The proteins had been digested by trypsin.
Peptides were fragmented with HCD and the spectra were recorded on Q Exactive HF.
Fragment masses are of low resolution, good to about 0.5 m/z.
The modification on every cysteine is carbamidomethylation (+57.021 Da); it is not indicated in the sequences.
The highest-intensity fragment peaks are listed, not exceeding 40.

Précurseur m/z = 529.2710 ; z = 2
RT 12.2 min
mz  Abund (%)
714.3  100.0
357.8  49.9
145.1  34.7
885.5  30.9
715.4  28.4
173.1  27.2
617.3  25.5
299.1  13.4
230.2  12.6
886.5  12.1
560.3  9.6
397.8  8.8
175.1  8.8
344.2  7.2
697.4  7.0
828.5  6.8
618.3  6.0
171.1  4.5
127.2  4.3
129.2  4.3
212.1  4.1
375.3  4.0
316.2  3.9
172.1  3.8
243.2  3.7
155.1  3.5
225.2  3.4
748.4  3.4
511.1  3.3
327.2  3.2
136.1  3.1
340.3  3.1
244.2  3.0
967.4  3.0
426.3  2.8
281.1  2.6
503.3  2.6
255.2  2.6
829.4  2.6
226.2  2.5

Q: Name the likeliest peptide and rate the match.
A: TAGNPGGQTVR
Estimated probability: 99%

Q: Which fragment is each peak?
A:
145.1,a2+
155.1,b2-H2O+
173.1,b2+
175.1,y1+
212.1,b3-H2O+
230.2,b3+
316.2,a4+
327.2,b4-NH3+
344.2,b4+
357.8,y7++
375.3,y3+
503.3,y4+
560.3,y5+
617.3,y6+
618.3,y6+ M+1
697.4,y7-NH3+
714.3,y7+
715.4,y7+ M+1
828.5,y8+
829.4,y8+ M+1
885.5,y9+
886.5,y9+ M+1